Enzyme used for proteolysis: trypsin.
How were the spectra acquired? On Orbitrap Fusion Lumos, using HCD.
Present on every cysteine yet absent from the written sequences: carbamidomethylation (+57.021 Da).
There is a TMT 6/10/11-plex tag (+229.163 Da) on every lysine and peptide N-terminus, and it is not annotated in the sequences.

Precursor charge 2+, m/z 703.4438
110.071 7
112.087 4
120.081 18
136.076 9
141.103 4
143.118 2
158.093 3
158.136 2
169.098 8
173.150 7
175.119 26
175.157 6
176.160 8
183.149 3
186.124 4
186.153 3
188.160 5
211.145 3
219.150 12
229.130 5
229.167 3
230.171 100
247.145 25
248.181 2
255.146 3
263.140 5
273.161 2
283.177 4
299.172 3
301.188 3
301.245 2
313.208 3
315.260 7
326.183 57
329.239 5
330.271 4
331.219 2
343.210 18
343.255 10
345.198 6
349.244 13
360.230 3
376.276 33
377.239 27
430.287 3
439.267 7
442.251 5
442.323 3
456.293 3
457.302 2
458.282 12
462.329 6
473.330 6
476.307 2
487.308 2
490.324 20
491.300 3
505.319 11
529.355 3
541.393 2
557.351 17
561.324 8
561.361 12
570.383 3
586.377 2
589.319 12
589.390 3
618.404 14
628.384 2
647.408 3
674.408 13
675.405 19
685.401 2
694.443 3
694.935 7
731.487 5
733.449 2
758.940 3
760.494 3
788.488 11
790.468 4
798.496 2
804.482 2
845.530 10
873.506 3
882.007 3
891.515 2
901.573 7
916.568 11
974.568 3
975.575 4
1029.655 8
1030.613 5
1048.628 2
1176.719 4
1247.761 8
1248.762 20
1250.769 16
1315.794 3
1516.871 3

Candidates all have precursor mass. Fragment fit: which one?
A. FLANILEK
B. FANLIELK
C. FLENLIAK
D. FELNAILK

A, FLANILEK.

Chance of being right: 0.99
Fragment assignments:
120.081 imm(F)
230.171 cleaved tag
299.172 internal LAN
349.244 a1
376.276 y1
377.239 b1
462.329 a2
487.308 y2-H2O
490.324 b2
505.319 y2
561.361 b3
618.404 y3
647.408 a4
675.405 b4
694.443 prec-H2O²⁺
694.935 prec-NH3²⁺
731.487 y4
760.494 a5
788.488 b5
845.530 y5
901.573 b6
916.568 y6
1029.655 y7
1030.613 b7